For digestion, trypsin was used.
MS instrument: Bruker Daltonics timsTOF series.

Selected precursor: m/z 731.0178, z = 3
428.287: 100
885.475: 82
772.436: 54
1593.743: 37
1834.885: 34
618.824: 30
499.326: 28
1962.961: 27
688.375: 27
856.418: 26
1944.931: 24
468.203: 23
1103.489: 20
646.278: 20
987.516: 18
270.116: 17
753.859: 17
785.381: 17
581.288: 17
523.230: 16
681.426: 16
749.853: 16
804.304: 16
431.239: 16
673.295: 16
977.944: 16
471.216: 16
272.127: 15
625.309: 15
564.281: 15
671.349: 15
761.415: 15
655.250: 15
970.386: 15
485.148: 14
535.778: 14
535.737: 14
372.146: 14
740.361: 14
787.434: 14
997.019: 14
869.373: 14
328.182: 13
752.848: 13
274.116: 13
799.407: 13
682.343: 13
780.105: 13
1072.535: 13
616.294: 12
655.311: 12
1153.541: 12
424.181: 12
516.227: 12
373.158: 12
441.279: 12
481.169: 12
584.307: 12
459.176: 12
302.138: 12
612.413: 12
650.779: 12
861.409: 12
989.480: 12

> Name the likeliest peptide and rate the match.
AGQDIVSNASC[Carbamidomethyl]TTNC[Carbamidomethyl]LAPLAK [99%]

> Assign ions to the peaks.
428.287 (y4) | 772.436 (y7) | 499.326 (y5) | 856.418 (b9) | 468.203 (b5-NH3) | 1103.489 (b11) | 987.516 (y9) | 785.381 (b8) | 535.778 (y10-H2O++) | 372.146 (b4) | 616.294 (y11-NH3++) | 584.307 (b6) | 612.413 (y6)

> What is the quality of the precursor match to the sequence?
The m/z calculates to 731.0209, so the error is -4.3 ppm.

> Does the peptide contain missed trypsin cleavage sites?
Zero.

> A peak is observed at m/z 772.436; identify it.
That peak, m/z 772.436, is y7: the last 7 residues (CLAPLAK), charge 1+.